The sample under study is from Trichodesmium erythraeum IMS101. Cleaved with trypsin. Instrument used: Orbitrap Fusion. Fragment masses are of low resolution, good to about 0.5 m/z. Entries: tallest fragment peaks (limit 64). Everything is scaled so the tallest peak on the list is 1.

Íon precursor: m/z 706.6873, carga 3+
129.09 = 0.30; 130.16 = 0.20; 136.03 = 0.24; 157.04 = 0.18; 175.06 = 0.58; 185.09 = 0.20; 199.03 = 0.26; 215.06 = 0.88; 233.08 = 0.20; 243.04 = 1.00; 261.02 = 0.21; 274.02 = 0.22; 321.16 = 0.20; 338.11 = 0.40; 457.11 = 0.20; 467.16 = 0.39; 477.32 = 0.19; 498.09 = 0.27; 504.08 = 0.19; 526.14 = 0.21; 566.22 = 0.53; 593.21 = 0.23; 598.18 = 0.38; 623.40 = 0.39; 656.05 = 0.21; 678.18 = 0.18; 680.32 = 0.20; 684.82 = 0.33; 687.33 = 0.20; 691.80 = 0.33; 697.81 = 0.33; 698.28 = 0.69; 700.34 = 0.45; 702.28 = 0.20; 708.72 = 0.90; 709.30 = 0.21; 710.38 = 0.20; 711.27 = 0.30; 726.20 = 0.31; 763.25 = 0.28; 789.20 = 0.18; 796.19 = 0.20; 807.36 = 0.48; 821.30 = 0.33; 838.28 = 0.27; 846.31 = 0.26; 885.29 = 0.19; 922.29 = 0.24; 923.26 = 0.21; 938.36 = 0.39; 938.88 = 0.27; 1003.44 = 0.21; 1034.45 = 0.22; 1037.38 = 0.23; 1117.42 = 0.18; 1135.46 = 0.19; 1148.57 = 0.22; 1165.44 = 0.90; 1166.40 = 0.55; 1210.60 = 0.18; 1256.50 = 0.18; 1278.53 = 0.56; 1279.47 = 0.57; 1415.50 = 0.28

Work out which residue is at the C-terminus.
Arginine [R].

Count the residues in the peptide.
It has 17 residues.

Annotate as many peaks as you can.
136.03 Y immonium; 157.04 y1-H2O; 175.06 y1; 215.06 a2; 243.04 b2; 321.16 y2-NH3; 338.11 y2; 467.16 y3; 477.32 b8^2; 566.22 y4; 708.72 y11^2; 711.27 b12-H2O^2; 807.36 y6; 846.31 y13^2; 922.29 y7; 938.36 y15^2; 1003.44 y16^2; 1037.38 y8; 1165.44 y9; 1166.40 y9 iso1; 1278.53 y10; 1279.47 y10 iso1; 1415.50 y11

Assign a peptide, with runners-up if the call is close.
IELAFEHIQDDQIVEYR - 99%